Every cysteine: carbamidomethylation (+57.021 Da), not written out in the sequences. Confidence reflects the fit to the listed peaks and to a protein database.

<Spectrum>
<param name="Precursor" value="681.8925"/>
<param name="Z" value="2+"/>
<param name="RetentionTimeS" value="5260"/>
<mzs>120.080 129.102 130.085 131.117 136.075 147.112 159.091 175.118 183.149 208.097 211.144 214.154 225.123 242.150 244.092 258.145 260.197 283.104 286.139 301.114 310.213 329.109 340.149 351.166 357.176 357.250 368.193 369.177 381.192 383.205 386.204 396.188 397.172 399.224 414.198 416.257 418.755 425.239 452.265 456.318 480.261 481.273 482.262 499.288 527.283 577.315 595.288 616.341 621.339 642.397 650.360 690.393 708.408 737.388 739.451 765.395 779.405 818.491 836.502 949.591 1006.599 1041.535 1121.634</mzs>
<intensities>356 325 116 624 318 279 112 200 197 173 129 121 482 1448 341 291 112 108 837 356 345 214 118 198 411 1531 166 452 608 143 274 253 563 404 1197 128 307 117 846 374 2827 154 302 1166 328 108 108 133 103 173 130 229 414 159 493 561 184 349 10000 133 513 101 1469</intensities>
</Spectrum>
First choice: LQN[+0.9840]GIPPWVPLK
Reliability: 0.99
Modifications: deamidation on N3; Molecular formula: C66H103N15O16; Error: -0.2 ppm; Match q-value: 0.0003; Source protein: GYF domain-containing protein (KIW84_076767, A0A9D4VXE0); Order taken from the database: L1-Q2
Matched peaks:
147.112: y1
260.197: y2
357.250: y3
456.318: y4
642.397: y5
739.451: y6
836.502: y7
418.755: y7^2
949.591: y8
1006.599: y9
1121.634: y10
242.150: b2
357.176: b3
414.198: b4
527.283: b5
129.102: y1-H2O
130.085: y1-NH3
225.123: b2-NH3
340.149: b3-NH3
396.188: b4-H2O
397.172: b4-NH3
214.154: a2
386.204: a4
499.288: a5
183.149: internal-IP-CO
211.144: internal-IP
244.092: internal-QN[+0.9840]
286.139: internal-N[+0.9840]GI
301.114: internal-QN[+0.9840]G
310.213: internal-VPL
381.192: internal-PPW
383.205: internal-PWV
480.261: internal-PPWV
577.315: internal-PPWVP
690.393: internal-PPWVPL
159.091: imm. W

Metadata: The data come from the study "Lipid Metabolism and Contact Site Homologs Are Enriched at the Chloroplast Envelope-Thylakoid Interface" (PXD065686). The sample was taken from Lathyrus oleraceus. Sample details: material: chloroplast membrane fraction; extract: sucrose gradient membrane fraction, in-gel tryptic digest. Proteins were cut into peptides with trypsin. The spectra were recorded on Orbitrap Eclipse.